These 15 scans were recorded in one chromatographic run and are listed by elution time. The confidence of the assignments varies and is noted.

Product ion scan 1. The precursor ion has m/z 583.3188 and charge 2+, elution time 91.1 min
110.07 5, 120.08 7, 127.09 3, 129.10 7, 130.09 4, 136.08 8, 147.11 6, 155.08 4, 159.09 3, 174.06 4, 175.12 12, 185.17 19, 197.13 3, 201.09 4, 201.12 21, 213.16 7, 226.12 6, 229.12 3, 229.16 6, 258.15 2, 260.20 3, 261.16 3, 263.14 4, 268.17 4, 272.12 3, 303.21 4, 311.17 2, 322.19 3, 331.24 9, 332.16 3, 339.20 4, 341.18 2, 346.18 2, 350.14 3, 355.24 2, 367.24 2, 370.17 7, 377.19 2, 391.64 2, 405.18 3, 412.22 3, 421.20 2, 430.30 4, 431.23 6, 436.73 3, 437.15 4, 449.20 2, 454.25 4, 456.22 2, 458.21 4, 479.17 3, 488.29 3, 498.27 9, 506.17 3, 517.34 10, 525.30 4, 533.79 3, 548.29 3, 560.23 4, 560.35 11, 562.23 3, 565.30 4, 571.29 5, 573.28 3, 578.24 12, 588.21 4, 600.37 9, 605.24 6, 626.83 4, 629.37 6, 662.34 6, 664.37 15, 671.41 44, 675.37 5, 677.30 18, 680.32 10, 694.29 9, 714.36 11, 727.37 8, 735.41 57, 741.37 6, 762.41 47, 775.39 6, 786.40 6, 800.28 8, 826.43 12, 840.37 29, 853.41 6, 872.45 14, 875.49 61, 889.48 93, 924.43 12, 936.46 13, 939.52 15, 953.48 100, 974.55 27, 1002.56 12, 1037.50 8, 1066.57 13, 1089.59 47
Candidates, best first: {"VLW[Dioxidation]AM[Oxidation]SVAIK": 0.90}
Interpreted peaks: 129.10: y1-H2O | 130.09: y1-NH3 | 147.11: y1 | 159.09: Imm-W | 185.17: a2 | 213.16: b2 | 258.15: int(SVA) | 260.20: y2 | 331.24: y3 | 405.18: int(AM[Oxidation]SV) | 430.30: y4 | 431.23: b3 | 437.15: int(W[Dioxidation]AM[Oxidation]) | 517.34: y5 | 533.79: y9++ | 600.37: y6-CH4SO | 664.37: y6 | 671.41: y7-CH4SO | 735.41: y7 | 889.48: y8-CH4SO | 936.46: y8-NH3 | 953.48: y8 | 1002.56: y9-CH4SO | 1066.57: y9

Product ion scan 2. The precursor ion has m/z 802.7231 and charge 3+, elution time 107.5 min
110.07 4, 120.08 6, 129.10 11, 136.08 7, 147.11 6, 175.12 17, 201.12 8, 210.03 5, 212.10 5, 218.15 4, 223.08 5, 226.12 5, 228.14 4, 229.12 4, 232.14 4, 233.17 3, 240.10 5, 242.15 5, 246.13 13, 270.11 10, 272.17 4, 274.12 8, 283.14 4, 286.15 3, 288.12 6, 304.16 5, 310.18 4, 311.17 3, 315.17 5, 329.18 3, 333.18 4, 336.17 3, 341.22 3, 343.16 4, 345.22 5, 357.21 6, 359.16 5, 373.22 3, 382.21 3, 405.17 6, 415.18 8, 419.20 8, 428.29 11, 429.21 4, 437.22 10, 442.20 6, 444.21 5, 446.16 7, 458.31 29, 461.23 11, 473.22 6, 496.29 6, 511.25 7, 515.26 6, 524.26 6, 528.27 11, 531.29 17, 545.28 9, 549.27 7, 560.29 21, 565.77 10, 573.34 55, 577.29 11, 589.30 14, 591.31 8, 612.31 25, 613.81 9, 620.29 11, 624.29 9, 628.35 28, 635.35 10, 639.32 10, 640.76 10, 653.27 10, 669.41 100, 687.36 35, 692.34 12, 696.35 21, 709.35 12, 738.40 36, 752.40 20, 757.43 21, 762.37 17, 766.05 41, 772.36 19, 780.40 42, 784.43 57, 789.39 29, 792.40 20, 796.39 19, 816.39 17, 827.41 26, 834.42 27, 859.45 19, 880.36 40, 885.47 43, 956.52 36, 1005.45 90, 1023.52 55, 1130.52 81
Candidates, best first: {"DTAATEALGKVENVESAEQQEGK with an M+2 precursor": 0.75}
Interpreted peaks: 129.10: y1-H2O | 147.11: y1 | 270.11: b3-H2O | 286.15: y5-H2O++ | 288.12: b3 | 315.17: y3-H2O | 333.18: y3 | 359.16: b4 | 442.20: b5-H2O | 444.21: y4-NH3 | 461.23: y4 | 589.30: y5 | 816.39: y15++ | 1005.45: y9 | 1023.52: y19++

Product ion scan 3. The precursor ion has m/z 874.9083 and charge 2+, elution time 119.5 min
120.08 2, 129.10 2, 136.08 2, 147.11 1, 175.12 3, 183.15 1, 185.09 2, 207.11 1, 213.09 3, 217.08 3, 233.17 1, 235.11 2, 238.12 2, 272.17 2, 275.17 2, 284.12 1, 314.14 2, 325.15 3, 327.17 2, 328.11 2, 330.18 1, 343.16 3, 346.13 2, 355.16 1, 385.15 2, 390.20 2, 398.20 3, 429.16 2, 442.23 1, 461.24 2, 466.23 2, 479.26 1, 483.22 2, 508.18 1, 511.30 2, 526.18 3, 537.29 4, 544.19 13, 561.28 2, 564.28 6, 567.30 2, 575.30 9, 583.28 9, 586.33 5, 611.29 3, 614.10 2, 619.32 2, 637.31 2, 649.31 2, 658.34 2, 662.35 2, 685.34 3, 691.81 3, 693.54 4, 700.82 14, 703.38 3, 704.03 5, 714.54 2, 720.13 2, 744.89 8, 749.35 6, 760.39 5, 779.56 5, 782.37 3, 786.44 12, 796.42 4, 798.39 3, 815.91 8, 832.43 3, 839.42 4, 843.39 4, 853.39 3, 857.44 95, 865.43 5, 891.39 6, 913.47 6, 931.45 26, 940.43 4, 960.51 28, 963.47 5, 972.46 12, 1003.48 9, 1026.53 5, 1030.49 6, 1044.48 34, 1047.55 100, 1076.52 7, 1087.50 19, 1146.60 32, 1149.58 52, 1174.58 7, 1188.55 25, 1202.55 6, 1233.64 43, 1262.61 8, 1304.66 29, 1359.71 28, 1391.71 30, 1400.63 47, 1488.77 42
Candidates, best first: {"FSLPDTDDPGELADGAK with an M+1 precursor": 0.99}
Interpreted peaks: 120.08: Imm-F | 129.10: y1-H2O | 147.11: y1 | 207.11: a2 | 235.11: b2 | 275.17: y3 | 314.14: int(PDT) | 330.18: b3-H2O | 390.20: y4 | 429.16: int(PDTD) | 461.24: y5 | 583.28: int(PGELAD) | 691.81: y14-H2O++ | 700.82: y14++ | 703.38: y7 | 760.39: y8 | 839.42: y9-H2O | 857.44: y9 | 891.39: b8 | 972.46: y10 | 1087.50: y11 | 1188.55: y12 | 1400.63: y14

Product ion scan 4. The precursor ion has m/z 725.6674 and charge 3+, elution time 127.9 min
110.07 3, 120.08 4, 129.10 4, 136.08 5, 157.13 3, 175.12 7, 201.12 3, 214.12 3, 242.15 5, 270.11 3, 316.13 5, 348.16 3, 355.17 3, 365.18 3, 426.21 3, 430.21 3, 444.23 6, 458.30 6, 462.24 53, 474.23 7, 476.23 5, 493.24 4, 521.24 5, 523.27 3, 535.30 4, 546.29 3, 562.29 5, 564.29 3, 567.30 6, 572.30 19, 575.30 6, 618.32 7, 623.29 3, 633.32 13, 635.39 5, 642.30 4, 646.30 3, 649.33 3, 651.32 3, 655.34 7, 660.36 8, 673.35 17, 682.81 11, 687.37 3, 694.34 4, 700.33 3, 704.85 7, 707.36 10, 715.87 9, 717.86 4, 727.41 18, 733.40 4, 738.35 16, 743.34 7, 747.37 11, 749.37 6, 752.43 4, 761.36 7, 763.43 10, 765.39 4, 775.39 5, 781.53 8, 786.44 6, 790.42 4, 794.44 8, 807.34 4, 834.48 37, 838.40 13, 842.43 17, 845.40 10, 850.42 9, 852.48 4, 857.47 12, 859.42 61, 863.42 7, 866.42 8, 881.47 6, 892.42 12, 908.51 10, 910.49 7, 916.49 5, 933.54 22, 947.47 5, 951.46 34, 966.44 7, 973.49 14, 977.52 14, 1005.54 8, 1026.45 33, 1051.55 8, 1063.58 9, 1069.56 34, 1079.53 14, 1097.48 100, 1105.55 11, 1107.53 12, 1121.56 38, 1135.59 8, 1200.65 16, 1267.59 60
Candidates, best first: {"NDDM[Oxidation]GPTAHVAVGFEGVPW[Dioxidation]K": 0.35}
Interpreted peaks: 110.07: Imm-H | 120.08: Imm-F | 129.10: y1-H2O | 348.16: y2-NH3 | 365.18: y2 | 444.23: y3-H2O | 462.24: y3 | 476.23: y8++ | 618.32: y5 | 747.37: y6 | 765.39: y14++ | 842.43: y16++ | 951.46: y8 | 1121.56: y10

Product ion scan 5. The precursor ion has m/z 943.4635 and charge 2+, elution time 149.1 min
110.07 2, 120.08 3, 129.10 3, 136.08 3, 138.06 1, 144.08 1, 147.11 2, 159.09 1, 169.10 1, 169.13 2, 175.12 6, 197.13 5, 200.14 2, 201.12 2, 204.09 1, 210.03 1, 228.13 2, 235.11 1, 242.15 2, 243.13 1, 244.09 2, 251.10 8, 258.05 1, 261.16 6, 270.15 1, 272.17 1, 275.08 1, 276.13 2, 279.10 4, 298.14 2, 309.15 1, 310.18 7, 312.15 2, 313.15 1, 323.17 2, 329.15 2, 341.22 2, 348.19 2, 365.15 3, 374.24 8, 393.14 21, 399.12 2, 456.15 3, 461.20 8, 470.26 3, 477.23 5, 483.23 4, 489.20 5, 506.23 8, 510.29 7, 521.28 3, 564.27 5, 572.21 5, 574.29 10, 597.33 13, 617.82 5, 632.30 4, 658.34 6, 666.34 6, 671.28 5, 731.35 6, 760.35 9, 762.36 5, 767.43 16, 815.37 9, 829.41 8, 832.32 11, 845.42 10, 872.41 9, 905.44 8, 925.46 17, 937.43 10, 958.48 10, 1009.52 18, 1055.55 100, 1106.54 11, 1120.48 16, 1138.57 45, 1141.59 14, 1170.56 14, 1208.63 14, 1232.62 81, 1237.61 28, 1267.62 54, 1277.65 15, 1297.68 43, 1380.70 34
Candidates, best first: {"N[Deamidated]YNLLEENQGLSTVYK": 0.90, "NYN[Deamidated]LLEENQGLSTVYK": 0.05}
Interpreted peaks, taking the likeliest candidate: 129.10: y1-H2O | 136.08: Imm-Y | 147.11: y1 | 251.10: a2 | 279.10: b2 | 310.18: y2 | 341.22: int(NLL) | 365.15: a3 | 393.14: b3 | 470.26: int(NLLE) | 489.20: b4-NH3 | 506.23: b4 | 510.29: y4 | 597.33: y5 | 767.43: y7 | 1009.52: y9 | 1138.57: y10 | 1267.62: y11 | 1380.70: y12

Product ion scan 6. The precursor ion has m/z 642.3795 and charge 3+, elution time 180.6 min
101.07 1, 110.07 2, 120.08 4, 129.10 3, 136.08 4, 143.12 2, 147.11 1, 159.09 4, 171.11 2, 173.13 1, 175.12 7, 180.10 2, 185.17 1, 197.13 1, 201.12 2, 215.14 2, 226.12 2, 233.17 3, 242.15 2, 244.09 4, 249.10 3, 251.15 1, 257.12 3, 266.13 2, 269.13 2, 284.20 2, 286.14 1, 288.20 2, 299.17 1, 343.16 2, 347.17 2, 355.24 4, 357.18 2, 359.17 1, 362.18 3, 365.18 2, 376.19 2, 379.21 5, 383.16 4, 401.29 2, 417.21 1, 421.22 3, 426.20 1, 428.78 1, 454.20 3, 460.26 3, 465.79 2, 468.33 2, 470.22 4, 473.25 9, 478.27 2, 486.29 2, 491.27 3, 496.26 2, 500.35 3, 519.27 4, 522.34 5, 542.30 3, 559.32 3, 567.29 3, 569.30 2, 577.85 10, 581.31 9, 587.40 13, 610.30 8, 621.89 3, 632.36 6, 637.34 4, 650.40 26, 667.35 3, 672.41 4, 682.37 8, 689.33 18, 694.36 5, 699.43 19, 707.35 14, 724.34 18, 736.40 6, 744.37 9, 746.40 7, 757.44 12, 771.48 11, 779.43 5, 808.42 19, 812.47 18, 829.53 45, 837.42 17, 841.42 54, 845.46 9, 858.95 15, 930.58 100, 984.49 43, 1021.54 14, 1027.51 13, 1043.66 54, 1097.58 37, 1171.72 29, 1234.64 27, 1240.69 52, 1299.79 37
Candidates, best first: {"LGIQDVGAQLTGK[Carbamidomethyl]SVLIR": 0.75}
Interpreted peaks: 101.07: Imm-Q | 143.12: a2 | 171.11: b2 | 175.12: y1 | 257.12: int(GAQ) | 284.20: b3 | 288.20: y2 | 299.17: int(GIQ) | 343.16: int(QDV) | 401.29: y3 | 465.79: y8++ | 500.35: y4 | 522.34: y9++ | 577.85: y10-NH3++ | 587.40: y5 | 621.89: y11++ | 650.40: y12++ | 736.40: b8-H2O | 757.44: y14++ | 812.47: y15-H2O++ | 829.53: y7 | 930.58: y8 | 1043.66: y9 | 1171.72: y10 | 1299.79: y12

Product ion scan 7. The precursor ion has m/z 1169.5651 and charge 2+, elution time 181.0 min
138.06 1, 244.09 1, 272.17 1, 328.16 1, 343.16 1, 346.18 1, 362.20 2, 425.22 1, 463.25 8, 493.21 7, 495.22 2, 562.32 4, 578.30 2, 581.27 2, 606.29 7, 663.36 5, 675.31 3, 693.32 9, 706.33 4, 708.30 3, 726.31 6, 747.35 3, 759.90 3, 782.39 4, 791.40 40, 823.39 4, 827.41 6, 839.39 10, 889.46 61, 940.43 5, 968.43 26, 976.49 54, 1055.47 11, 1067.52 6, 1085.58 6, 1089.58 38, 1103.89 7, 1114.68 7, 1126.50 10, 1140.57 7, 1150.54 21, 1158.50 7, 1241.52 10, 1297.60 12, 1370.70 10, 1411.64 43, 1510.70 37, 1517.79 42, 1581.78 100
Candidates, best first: {"QDVGQSAAPTFM[Oxidation]ISPETVTGTGK": 0.90}
Interpreted peaks: 244.09: b2 | 343.16: b3 | 346.18: int(PTF) | 362.20: y4 | 463.25: y5 | 493.21: int(PTFM[Oxidation]) | 562.32: y6 | 606.29: int(PTFM[Oxidation]I) | 663.36: y7 | 693.32: int(PTFM[Oxidation]IS) | 782.39: y15-H2O++ | 791.40: y15++ | 889.46: y9 | 976.49: y10 | 1089.58: y11 | 1517.79: y15-CH4SO | 1581.78: y15

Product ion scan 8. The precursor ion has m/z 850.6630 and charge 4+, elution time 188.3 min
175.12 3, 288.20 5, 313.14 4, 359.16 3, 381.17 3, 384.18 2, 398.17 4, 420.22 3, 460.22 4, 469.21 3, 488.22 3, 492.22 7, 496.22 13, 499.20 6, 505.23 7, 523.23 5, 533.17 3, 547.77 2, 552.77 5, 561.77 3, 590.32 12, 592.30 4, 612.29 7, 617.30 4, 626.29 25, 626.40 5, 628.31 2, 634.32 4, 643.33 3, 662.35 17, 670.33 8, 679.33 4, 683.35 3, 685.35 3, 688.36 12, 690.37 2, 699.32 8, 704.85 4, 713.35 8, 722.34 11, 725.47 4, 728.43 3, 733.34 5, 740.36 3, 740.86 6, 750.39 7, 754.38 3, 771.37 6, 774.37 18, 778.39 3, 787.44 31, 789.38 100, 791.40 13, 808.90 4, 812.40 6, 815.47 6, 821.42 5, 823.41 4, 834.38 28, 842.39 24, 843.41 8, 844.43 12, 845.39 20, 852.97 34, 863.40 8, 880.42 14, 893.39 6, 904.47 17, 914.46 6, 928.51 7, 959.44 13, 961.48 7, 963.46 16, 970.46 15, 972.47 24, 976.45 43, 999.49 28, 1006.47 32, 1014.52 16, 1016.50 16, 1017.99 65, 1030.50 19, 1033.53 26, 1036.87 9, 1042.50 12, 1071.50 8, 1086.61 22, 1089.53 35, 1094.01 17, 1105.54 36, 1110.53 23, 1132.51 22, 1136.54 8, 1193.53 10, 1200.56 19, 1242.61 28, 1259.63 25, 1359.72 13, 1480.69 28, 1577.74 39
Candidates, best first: {"HDAAQHTFTLEIPEGGFPEKETQIMVGC[Carbamidomethyl]QK with an M+1 precursor": 0.35}
Interpreted peaks: 381.17: b7++ | 492.22: y4 | 496.22: b9-H2O++ | 505.23: b9++ | 523.23: b5 | 552.77: b10-H2O++ | 561.77: b10++ | 617.30: b11-H2O++ | 626.29: b11++ | 722.34: y6 | 774.37: y13++ | 963.46: y8 | 1017.99: y18++

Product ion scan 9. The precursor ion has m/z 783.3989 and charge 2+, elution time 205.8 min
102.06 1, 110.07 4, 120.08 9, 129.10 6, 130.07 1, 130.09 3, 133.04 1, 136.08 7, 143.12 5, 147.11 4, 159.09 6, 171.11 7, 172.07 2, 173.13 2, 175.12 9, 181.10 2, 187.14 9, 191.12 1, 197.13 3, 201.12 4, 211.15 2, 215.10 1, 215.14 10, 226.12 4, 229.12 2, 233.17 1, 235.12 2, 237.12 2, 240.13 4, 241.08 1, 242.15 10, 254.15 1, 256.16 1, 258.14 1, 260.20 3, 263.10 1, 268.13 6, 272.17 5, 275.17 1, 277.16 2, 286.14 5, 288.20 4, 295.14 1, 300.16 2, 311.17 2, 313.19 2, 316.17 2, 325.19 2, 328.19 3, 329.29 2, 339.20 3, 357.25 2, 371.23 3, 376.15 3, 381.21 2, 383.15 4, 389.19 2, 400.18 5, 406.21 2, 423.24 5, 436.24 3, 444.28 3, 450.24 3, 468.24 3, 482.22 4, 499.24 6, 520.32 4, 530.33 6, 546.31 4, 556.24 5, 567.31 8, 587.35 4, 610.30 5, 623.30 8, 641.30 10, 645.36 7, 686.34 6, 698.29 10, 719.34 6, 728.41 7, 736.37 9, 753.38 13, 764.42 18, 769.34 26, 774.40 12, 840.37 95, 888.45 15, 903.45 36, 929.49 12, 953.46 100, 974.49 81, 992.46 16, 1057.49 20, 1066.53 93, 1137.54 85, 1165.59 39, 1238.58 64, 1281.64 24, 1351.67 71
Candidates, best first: {"GNLDVLIAAC[Carbamidomethyl]DTFR with an M+1 precursor": 0.98}
Interpreted peaks: 120.08: Imm-F | 133.04: Imm-C(cam) | 172.07: b2 | 175.12: y1 | 256.16: int(IAA) | 268.13: b3-NH3 | 328.19: int(LDV) | 383.15: b4-NH3 | 400.18: b4 | 406.21: y3-NH3 | 423.24: y3 | 482.22: b5-NH3 | 499.24: b5 | 698.29: y5 | 769.34: y6 | 840.37: y7 | 953.46: y8 | 1066.53: y9 | 1165.59: y10

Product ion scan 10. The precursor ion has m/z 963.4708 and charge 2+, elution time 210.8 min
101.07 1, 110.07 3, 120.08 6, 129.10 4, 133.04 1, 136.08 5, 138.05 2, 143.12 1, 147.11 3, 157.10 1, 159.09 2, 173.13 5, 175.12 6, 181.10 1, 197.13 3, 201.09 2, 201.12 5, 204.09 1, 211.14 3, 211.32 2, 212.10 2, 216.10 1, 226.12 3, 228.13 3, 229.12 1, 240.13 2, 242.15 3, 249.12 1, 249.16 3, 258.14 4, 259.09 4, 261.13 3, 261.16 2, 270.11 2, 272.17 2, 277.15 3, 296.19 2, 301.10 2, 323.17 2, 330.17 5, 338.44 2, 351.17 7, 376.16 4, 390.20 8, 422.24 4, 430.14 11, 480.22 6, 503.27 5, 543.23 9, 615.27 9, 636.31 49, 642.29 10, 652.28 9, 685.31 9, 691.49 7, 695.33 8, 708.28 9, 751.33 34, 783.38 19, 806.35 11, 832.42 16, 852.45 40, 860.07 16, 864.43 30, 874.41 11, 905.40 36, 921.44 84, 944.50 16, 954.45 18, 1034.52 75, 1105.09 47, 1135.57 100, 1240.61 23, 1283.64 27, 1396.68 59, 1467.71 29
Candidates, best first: {"SIEEANFTLGLDGVSW[Dioxidation]R": 0.90}
Interpreted peaks: 120.08: Imm-F | 129.10: int(GV-CO) | 157.10: int(GV) | 159.09: Imm-W | 173.13: a2 | 175.12: y1 | 201.09: int(EA) | 201.12: b2 | 229.12: int(LD) | 249.12: int(FT) | 259.09: int(EE) | 330.17: b3 | 376.16: y2-NH3 | 480.22: y3 | 636.31: y5 | 751.33: y6 | 864.43: y7 | 874.41: b8-H2O | 921.44: y8 | 954.45: precursor-H2O++ | 1034.52: y9 | 1135.57: y10 | 1396.68: y12 | 1467.71: y13

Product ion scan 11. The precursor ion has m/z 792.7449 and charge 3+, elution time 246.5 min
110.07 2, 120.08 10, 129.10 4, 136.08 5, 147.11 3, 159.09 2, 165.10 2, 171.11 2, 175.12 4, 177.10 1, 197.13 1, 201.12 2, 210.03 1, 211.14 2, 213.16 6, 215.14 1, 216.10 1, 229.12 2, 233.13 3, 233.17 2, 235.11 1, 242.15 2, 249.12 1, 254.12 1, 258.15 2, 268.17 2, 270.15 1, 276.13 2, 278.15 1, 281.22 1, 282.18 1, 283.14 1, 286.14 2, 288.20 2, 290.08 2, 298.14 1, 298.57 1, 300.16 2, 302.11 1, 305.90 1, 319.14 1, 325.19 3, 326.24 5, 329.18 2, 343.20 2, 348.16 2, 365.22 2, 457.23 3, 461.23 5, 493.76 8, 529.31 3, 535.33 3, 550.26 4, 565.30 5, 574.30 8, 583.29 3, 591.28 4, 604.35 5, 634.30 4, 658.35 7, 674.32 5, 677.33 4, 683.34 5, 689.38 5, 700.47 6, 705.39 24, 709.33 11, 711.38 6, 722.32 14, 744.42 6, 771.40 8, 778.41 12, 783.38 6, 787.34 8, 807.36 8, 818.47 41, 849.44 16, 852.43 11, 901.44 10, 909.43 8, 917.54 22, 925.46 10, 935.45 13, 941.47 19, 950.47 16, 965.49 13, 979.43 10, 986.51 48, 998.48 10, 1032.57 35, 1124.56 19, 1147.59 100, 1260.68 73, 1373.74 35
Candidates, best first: {"KDVYDADKELLVHAAMTALGSK with an M+1 precursor": 0.55}
Interpreted peaks: 110.07: Imm-H | 129.10: y1-H2O | 136.08: Imm-Y | 147.11: y1 | 325.19: b3-H2O | 343.20: b3 | 493.76: y10++ | 674.32: b6-H2O | 778.41: y8 | 807.36: b7 | 849.44: y9 | 935.45: b8 | 986.51: y10

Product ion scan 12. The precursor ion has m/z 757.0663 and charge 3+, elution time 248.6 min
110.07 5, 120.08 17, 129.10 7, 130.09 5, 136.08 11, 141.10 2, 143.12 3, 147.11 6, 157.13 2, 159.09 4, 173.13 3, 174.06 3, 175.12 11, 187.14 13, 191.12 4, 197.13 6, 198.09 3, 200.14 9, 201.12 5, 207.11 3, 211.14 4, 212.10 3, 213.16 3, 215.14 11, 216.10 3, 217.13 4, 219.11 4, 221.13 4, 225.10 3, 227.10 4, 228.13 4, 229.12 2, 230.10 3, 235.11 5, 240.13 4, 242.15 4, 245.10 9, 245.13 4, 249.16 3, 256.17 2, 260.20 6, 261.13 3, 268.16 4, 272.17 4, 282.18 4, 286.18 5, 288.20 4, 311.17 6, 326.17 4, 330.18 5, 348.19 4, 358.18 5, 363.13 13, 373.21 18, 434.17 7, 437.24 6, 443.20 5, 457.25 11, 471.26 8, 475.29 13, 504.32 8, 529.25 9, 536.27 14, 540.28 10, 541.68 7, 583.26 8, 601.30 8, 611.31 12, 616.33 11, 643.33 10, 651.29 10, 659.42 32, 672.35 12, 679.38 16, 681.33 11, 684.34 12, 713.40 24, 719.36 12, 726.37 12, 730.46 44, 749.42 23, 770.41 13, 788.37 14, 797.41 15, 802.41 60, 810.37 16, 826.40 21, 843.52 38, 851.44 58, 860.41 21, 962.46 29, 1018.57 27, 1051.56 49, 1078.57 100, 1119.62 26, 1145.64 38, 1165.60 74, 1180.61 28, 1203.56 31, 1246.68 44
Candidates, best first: {"FASSTAPM[Oxidation]IVTGGGMLAAINTLK with an M+2 precursor": 0.90}
Interpreted peaks: 120.08: Imm-F | 129.10: y1-H2O | 130.09: y1-NH3 | 147.11: y1 | 191.12: a2 | 198.09: int(TGG-H2O) | 216.10: int(TGG) | 219.11: b2 | 256.17: int(LAA) | 260.20: y2 | 286.18: y5-NH3++ | 358.18: int(PM[Oxidation]I) | 457.25: int(PM[Oxidation]IV) | 475.29: y4 | 659.42: y6 | 730.46: y7 | 843.52: y8 | 1051.56: y22-H2O++ | 1145.64: y12 | 1246.68: y13

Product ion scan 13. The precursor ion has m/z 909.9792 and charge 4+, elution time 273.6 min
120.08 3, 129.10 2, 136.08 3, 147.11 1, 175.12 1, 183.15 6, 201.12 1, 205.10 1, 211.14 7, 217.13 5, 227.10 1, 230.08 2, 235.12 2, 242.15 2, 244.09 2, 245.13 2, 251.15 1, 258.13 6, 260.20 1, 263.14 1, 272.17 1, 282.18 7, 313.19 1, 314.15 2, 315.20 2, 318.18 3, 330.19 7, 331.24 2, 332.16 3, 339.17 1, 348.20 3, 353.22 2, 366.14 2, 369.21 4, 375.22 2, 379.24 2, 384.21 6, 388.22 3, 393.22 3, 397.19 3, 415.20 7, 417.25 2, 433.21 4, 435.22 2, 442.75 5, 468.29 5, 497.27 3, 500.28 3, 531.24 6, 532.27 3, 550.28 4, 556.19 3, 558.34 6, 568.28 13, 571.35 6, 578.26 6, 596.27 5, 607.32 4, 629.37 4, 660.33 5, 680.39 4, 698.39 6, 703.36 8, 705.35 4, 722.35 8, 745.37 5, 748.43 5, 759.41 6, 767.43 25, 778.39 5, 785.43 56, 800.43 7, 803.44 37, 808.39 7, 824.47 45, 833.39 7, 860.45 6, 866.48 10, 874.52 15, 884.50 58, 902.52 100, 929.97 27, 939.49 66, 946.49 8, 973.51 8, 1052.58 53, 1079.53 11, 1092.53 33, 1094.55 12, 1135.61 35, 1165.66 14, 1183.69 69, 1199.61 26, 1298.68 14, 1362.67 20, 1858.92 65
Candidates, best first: {"HPLPLASSVPLAPFSTYPSALQYM[Oxidation]LN[Deamidated]GAVEHLAK": 0.99}
Interpreted peaks: 120.08: Imm-F | 129.10: y1-H2O | 136.08: Imm-Y | 147.11: y1 | 183.15: int(PL-CO) | 201.12: y2-NH3 | 211.14: int(PL) | 217.13: int(PF-CO) | 235.12: b2 | 242.15: int(LQ) | 244.09: int(N[Deamidated]GA) | 245.13: int(PF) | 251.15: int(HL) | 282.18: int(PLA) | 313.19: int(ALQ) | 314.15: int(PFS-H2O) | 315.20: b6++ | 330.19: b3-H2O | 331.24: y3 | 332.16: int(PFS) | 348.20: b3 | 369.21: int(PLAS) | 375.22: y7-H2O++ | 379.24: int(PLAP) | 393.22: b8-H2O++ | 433.21: int(PFST) | 442.75: b9-H2O++ | 468.29: y4 | 500.28: b10++ | 558.34: b5 | 596.27: int(PFSTY) | 629.37: b6 | 660.33: int(PSALQY) | 698.39: b7-H2O | 767.43: y7 | 785.43: b8-H2O | 803.44: b8 | 824.47: y8 | 874.52: a9 | 884.50: b9-H2O | 902.52: b9 | 929.97: y17++ | 939.49: y9 | 1052.58: y10 | 1135.61: y11-CH4SO | 1165.66: b12-H2O | 1183.69: b12 | 1199.61: y11 | 1298.68: y12-CH4SO | 1362.67: y12 | 1858.92: y17

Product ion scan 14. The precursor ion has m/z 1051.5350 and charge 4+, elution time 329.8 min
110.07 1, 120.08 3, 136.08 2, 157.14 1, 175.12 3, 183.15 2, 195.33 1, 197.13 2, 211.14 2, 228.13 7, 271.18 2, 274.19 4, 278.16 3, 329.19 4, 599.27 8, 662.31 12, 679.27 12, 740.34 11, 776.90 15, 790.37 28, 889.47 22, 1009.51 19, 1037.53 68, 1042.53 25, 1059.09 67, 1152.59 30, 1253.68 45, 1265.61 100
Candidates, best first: {"VQLPVIGEKDKHDILNFGIPMGC[Carbamidomethyl]N[Deamidated]FIAASFVQSADDVR with an M+1 precursor": 0.40, "VQLPVIGEKDKHDILNFGIPMGC[Carbamidomethyl]NFIAASFVQSADDVR with an M+2 precursor": 0.15}
Interpreted peaks, taking the likeliest candidate: 110.07: Imm-H | 120.08: Imm-F | 175.12: y1 | 183.15: int(LP-CO) | 197.13: int(PV) | 211.14: int(LP) | 228.13: b2 | 274.19: y2 | 662.31: y6 | 790.37: y7 | 1059.09: b19++ | 1265.61: y12

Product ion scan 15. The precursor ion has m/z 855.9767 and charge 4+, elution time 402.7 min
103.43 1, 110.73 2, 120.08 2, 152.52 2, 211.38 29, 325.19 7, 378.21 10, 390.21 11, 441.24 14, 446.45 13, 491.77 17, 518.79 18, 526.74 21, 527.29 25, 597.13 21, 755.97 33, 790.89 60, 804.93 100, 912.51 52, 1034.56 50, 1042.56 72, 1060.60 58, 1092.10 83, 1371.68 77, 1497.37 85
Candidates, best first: {"QAAATLQAAGVAALVM[Oxidation]IGGTTLHAAVLSELLASQR with an M+1 precursor": 0.60}
Interpreted peaks: 390.21: y3 | 912.51: y18++ | 1042.56: y20++ | 1092.10: y21++

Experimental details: Species listed for the study: Homo sapiens and Toxoplasma gondii RH. Recorded for this sample: strain: RH AP2XII-1 mAID / AP2XI-2 mAID; material: infected human foreskin fibroblast cells; genotype: AP2XII-1 and AP2XI-2 conditional double knockdown (auxin-inducible degron); treatment: indole-3-acetic acid (AP2 depletion); time: 48 h; medium: DMEM with 10% fetal bovine serum. The protein sample was treated with trypsin for digestion. Tandem mass spectra were obtained on Q Exactive HF.